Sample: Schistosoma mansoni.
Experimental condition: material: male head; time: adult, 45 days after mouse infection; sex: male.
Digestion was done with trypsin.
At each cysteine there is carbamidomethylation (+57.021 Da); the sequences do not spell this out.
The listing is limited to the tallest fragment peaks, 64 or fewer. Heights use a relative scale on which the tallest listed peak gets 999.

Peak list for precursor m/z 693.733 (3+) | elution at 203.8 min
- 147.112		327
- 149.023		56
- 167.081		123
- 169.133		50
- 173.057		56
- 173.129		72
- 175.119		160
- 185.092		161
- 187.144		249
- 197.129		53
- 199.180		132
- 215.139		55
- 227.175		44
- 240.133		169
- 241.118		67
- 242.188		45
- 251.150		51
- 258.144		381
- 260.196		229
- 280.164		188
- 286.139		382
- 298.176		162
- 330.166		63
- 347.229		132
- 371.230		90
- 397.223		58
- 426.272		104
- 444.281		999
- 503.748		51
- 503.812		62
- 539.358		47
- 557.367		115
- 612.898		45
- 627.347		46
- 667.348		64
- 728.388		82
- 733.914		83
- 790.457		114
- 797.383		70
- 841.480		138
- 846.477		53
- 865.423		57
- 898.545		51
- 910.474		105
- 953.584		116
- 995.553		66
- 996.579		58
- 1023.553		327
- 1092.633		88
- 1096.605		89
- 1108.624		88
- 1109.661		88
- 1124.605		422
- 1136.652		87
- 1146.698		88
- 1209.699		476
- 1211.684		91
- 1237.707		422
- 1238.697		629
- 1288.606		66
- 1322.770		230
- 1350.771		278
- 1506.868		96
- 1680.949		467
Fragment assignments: 444.281 is y4, 1680.949 is y14, 286.139 is b3, 258.144 is a3, 147.112 is y1, 260.196 is y2, 280.164 is internal-LPS-H2O, 298.176 is internal-LPS, 347.229 is y3, 953.584 is y8, 557.367 is y5, 790.457 is y13++, 426.272 is y4-H2O, 1109.661 is y9, 733.914 is y12++, 728.388 is b7, 330.166 is internal-TLD, 397.223 is internal-PWL, 173.057 is b2, 539.358 is y5-H2O, 242.188 is y2-H2O
Proposed peptides:
* N[Deamidated]GILTLDELRPWLLPSLK	0.95
Calculated monoisotopic mass: 2078.1776 Da
Explained intensity: 42%
Bond coverage: 13 of 17
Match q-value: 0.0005
Residues the ladder does not order: N1-G2, E8-L9, P11-L13